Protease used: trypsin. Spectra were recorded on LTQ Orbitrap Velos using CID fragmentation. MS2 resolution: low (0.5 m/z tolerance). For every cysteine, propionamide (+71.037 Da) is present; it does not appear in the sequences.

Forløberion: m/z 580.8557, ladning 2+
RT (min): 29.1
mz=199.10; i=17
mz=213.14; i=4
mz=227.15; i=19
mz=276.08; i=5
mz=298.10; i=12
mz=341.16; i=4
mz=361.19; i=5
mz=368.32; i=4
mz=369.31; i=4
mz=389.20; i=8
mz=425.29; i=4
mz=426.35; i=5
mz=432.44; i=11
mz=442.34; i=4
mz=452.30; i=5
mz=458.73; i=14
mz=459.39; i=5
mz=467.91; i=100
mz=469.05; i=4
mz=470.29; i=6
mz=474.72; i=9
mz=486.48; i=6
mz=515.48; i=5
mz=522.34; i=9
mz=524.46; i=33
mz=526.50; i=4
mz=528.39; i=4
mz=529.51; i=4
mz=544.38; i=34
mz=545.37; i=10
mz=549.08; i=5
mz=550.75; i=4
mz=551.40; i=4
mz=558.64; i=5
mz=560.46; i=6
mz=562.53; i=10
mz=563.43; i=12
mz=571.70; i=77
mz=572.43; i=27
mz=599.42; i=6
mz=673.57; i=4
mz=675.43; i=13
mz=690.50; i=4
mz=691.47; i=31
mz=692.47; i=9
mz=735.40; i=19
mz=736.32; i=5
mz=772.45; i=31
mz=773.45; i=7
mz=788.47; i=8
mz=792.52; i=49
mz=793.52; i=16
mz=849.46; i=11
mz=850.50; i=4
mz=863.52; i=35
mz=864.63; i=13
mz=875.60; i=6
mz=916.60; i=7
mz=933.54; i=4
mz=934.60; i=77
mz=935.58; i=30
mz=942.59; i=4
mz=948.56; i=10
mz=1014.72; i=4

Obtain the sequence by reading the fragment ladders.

For the precursor at m/z 580.8557 in charge state 2+, the neutral mass is 1159.697 Da.

The y series goes from the C-terminus, and its starting value is water plus a proton (19.018):
y(n) 544.38: +525.36 = an unresolved gap
y(n) 691.47: +147.09 = F
y(n) 792.52: +101.05 = T
y(n) 863.52: +71.00 = A
y(n) 934.60: +71.08 = A
From the last y ion to the whole peptide (MH+): 226.10 = a gap that fits E + P, or L/I + L/I (order open)

b ions read from the N-terminal end; the starting point is a proton (1.007):
b2 227.15: +226.14 = a gap that fits E + P, or L/I + L/I (order open)
b3 298.10: +70.95 = A
b4 369.31: +71.21 = A
b5 470.29: +100.98 = T
b(n) 1014.72: +544.43 = an unresolved gap
From the last b ion up to MH+ less water: 127.97 = K/Q

The complement of y 544.38 lies 397.39 from b 1014.72: an unresolved gap

Putting the steps together: (226.14 Da)AATF(397.39 Da)(K/Q). This is not a full sequence.

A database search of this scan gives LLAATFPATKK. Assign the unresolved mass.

LL accounts for the 226.14 gap (calc. 226.168).
PATK accounts for the 397.39 gap (calc. 397.233).
Peptide mass: 1159.696 Da (calculated).

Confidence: 99%
Matched peaks: {"a(2)": 199.10, "b(2)": 227.15, "b(3)": 298.10, "b(4)": 369.31, "y(8)^2": 432.44, "a(5)": 442.34, "b(5)-H2O": 452.30, "y(9)^2": 467.91, "b(5)": 470.29, "y(10)^2": 524.46, "y(5)": 544.38, "y(5) isotope": 545.37, "parent-H2O^2": 571.70, "b(6)-H2O": 599.42, "y(6)": 691.47, "y(6) isotope": 692.47, "y(7)": 792.52, "y(7) isotope": 793.52, "y(8)": 863.52, "y(8) isotope": 864.63, "y(9)-H2O": 916.60, "y(9)": 934.60, "y(9) isotope": 935.58, "b(10)": 1014.72}